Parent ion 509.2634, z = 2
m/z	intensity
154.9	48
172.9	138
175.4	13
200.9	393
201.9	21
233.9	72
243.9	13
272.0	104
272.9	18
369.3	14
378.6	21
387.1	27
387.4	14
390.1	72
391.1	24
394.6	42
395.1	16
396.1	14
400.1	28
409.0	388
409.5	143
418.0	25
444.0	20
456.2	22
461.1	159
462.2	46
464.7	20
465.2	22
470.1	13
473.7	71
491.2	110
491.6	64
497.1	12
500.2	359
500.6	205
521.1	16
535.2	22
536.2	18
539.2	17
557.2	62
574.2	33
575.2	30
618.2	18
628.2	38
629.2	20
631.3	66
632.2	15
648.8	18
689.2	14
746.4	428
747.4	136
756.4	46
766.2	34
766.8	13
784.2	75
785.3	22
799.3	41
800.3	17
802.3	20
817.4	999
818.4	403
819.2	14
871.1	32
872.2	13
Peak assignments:
| m/z | ion |
|---|---|
| 233.9 | y2 |
| 390.1 | y4 |
| 461.1 | y5 |
| 574.2 | y6 |
| 631.3 | y7 |
| 746.4 | y8 |
| 817.4 | y9 |
| 409.0 | y9(2+) |
| 473.7 | y10(2+) |
| 200.9 | b2 |
| 272.0 | b3 |
| 387.1 | b4 |
| 444.0 | b5 |
| 628.2 | b7 |
| 784.2 | b9 |
| 871.1 | b10 |
| 799.3 | y9-18 |
| 766.2 | b9-18 |
| 172.9 | a2 |
| 500.2 | precursor-18(2+) |
| 391.1 | y4 13C |
| 462.2 | y5 13C |
| 629.2 | b7 13C |
| 632.2 | y7 13C |
| 747.4 | y8 13C |
| 785.3 | b9 13C |
| 818.4 | y9 13C |
| 872.2 | b10 13C |
Rank 1: AEAN(deam)GLAGVSK - 99%
Theoretical neutral mass: 1016.5138 Da | Bond coverage: 9 of 10 | Precursor neutral mass: 1016.512 Da

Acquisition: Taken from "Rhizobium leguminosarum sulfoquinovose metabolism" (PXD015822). The sample material stems from Rhizobium cf. leguminosarum. Sample details: material: whole cell lysate; treatment: sulfoquinovose. Proteolysis was carried out with trypsin. Note that the data were acquired on LTQ Orbitrap Elite with CID fragmentation. Fragment masses are of low resolution, good to about 0.5 m/z.